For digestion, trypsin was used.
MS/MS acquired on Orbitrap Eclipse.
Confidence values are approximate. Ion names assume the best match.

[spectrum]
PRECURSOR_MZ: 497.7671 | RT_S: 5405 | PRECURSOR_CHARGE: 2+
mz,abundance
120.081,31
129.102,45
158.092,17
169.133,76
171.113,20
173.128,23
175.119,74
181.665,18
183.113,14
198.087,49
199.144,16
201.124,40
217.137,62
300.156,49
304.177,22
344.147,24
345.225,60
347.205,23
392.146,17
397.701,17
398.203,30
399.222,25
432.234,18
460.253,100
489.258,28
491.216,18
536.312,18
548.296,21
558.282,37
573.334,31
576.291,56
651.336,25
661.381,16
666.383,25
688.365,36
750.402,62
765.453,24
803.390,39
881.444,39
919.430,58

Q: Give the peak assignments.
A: y4 at 536.312; y5 at 651.336; y6 at 750.402; y7 at 881.444; y1-H2O at 129.102; a2 at 217.137; p-NH3++ at 489.258; imm(F) at 120.081

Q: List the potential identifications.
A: IMVDEFIK
Confidence: firm
Another precursor seems to contribute: RFQGSLDDLDAVR, charge 3, m/z 497.92; its peaks: y1 at 175.119; b2 at 304.177; y3 at 345.225; b3 at 432.234; y4 at 460.253; y5 at 573.334; b5 at 576.291; y6 at 688.365; y7 at 803.390; b8 at 919.430